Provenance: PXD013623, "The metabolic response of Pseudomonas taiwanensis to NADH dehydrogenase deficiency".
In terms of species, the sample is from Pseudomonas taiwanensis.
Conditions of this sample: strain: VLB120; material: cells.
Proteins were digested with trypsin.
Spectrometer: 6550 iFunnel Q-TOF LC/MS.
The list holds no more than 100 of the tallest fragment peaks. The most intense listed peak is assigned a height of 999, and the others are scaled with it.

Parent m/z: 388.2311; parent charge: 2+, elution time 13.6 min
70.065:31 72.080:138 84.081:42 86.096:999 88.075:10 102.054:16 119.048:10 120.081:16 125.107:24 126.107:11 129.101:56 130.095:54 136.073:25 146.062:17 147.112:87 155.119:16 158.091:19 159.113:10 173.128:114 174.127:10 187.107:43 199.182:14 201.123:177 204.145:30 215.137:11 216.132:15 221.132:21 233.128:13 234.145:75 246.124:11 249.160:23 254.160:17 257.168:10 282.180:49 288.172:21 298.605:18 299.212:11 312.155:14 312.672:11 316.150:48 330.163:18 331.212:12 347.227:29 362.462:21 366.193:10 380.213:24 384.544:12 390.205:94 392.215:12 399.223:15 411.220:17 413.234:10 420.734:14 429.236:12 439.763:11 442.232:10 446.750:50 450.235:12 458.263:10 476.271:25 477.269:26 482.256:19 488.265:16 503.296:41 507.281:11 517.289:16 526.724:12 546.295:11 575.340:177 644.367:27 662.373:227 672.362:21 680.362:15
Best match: LSVELSK (confidence 90%)
Theoretical neutral mass: 774.4487 Da
Observed mass: 774.448 Da
Order not shown by the fragments: none
Marked peaks:
V immonium: 72.080
K-17 immonium: 84.081
L/I immonium: 86.096
E immonium: 102.054
y1-18: 129.101
y1: 147.112
int SV-28: 159.113
a2: 173.128
int SV: 187.107
b2: 201.123
y2-18: 216.132
y2: 234.145
b3-18: 282.180
y5^2+: 288.172
int SVE: 316.150
y3: 347.227
b4-18: 411.220
b4: 429.236
y4-18: 458.263
y4: 476.271
y5: 575.340
y6-18: 644.367
y6: 662.373